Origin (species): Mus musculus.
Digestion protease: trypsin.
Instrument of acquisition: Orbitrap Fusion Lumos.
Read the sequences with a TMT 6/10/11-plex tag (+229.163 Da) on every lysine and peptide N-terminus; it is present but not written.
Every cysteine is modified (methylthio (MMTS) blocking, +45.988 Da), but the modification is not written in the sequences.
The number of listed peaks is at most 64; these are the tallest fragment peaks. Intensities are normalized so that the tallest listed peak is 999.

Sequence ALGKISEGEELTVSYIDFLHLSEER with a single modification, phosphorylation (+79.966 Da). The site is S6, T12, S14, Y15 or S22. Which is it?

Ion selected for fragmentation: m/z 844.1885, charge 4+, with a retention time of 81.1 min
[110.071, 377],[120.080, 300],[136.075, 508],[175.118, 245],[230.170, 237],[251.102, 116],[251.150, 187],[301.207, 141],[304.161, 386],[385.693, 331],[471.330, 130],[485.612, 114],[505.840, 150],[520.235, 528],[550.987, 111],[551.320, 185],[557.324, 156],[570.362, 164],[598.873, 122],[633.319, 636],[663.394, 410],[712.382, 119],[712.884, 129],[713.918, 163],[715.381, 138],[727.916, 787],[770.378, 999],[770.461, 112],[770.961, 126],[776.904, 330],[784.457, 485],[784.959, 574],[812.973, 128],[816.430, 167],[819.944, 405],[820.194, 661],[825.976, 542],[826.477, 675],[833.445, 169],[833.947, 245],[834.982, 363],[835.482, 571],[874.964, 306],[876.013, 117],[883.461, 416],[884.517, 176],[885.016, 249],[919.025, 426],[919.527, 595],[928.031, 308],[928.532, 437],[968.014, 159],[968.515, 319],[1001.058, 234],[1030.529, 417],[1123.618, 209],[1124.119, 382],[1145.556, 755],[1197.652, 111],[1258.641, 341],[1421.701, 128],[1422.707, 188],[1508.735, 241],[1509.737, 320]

b_9^2 at 712.382, b_10^2 at 776.904 and b_11^2 at 833.445 can be matched with the modification on S6, but not with it on T12. Ion evidence (b_10^2 at 776.904, b_11^2 at 833.445 and y_12 at 1508.735) fits S6, not S14. There is a fit between b_10^2 at 776.904, b_11^2 at 833.445 and y_12 at 1508.735 and S6, and none between b_10^2 at 776.904, b_11^2 at 833.445 and y_12 at 1508.735 and Y15. The modification is placed on S6, which gives ALGKIS[Phospho]EGEELTVSYIDFLHLSEER.

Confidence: 0.99
Assigned peaks:
  110.071 H immonium
  120.080 F immonium
  136.075 Y immonium
  175.118 y_1
  230.170 cleaved tag
  251.102 int. SY
  251.150 int. LH
  301.207 b_1
  304.161 y_2
  385.693 y_6^2
  471.330 b_5^2
  505.840 b_6-H3PO4^2
  520.235 y_4
  570.362 b_7-H3PO4^2
  598.873 b_8-H3PO4^2
  633.319 y_5
  663.394 b_9-H3PO4^2
  712.382 b_9^2
  712.884 b_9^2 M+1
  727.916 b_10-H3PO4^2
  770.378 y_6
  776.904 b_10^2
  784.457 b_11-H3PO4^2
  784.959 b_11-H3PO4^2 M+1
  833.445 b_11^2
  833.947 b_11^2 M+1
  834.982 b_12-H3PO4^2
  835.482 b_12-H3PO4^2 M+1
  874.964 b_12-H2O^2
  883.461 y_7
  884.517 b_13-H3PO4^2
  885.016 b_13-H3PO4^2 M+1
  928.031 b_14-H3PO4^2
  928.532 b_14-H3PO4^2 M+1
  968.014 b_14-H2O^2
  968.515 b_14-H2O^2 M+1
  1030.529 y_8
  1123.618 b_17-H3PO4^2
  1124.119 b_17-H3PO4^2 M+1
  1145.556 y_9
  1258.641 y_10
  1421.701 y_11
  1422.707 y_11 M+1
  1508.735 y_12
  1509.737 y_12 M+1